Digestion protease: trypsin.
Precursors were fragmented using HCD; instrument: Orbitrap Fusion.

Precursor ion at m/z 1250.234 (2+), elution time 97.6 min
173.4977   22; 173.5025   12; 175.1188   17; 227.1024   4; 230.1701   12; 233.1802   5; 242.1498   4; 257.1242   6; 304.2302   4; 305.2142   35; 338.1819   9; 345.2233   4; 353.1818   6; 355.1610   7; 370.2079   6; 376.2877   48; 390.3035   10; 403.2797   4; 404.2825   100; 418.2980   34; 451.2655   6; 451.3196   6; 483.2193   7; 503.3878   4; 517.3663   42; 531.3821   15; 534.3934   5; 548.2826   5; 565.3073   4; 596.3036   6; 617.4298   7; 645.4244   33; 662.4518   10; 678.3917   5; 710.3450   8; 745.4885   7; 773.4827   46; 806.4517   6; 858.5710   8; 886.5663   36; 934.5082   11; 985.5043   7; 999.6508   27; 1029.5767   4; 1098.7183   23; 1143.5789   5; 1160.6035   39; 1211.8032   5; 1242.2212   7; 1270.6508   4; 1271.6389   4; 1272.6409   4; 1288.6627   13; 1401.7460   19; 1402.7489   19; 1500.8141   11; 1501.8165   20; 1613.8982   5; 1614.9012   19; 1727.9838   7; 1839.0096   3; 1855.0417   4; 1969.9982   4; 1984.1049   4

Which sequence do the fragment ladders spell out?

The precursor, m/z 1250.234 with charge state 2+, has neutral mass 2498.453 Da.

Take water plus a proton (19.018) as the start and read the y series from the C-terminus:
y1 175.1188: +156.1010 = R
y2 338.1819: +163.0631 = Y
y3 451.2655: +113.0836 = L/I
y4 565.3073: +114.0418 = N
y5 678.3917: +113.0844 = L/I
y6 806.4517: +128.0600 = Q
y7 934.5082: +128.0565 = Q
y9 1160.6035: +226.0953 = a gap (could be E + P, in either order)
y10 1288.6627: +128.0592 = Q
y11 1401.7460: +113.0833 = L/I
y12 1500.8141: +99.0681 = V
y13 1613.8982: +113.0841 = L/I
y15 1855.0417: +241.1435 = a gap (could be L/I + Q, in either order)
End of the y ladder to MH+: 644.42 = residues not identified by this step

The b-ion series, read from the N-terminus, with a start of 1.007 (one proton):
b1 404.2825: +403.2752 = V with the terminal +304.21
b2 517.3663: +113.0838 = L/I
b3 645.4244: +128.0581 = Q
b4 773.4827: +128.0583 = Q
b5 886.5663: +113.0836 = L/I
b6 999.6508: +113.0845 = L/I
b7 1098.7183: +99.0675 = V
b8 1211.8032: +113.0849 = L/I

Reading, N- to C-terminus: (+304.21)-VLQQLLVLQ<226.0953>QQLNLYR (unresolved stretches are given as masses). Leu and Ile weigh the same, so both are written L.

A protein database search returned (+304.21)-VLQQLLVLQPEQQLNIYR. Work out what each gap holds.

226.0953 Da is PE, whose residues add up to 226.095.
Peptide mass: 2498.455 Da (calculated).

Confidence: 0.99
Annotation:
| m/z | ion |
|---|---|
| 175.12 | y1 |
| 227.10 | int PE |
| 242.15 | int LQ |
| 257.12 | int QQ |
| 305.21 | cleaved tag |
| 338.18 | y2 |
| 355.16 | int QPE |
| 370.21 | int LQQ |
| 376.29 | a1 |
| 404.28 | b1 |
| 451.27 | y3 |
| 483.22 | int QPEQ |
| 517.37 | b2 |
| 548.28 | y4-NH3 |
| 565.31 | y4 |
| 596.30 | int PEQQL |
| 617.43 | a3 |
| 645.42 | b3 |
| 678.39 | y5 |
| 710.35 | int PEQQLN |
| 745.49 | a4 |
| 773.48 | b4 |
| 806.45 | y6 |
| 858.57 | a5 |
| 886.57 | b5 |
| 934.51 | y7 |
| 999.65 | b6 |
| 1098.72 | b7 |
| 1143.58 | y9-NH3 |
| 1160.60 | y9 |
| 1211.80 | b8 |
| 1270.65 | y10-H2O |
| 1271.64 | y10-NH3 |
| 1272.64 | y10-NH3 isotope |
| 1288.66 | y10 |
| 1401.75 | y11 |
| 1402.75 | y11 isotope |
| 1500.81 | y12 |
| 1501.82 | y12 isotope |
| 1613.90 | y13 |
| 1855.04 | y15 |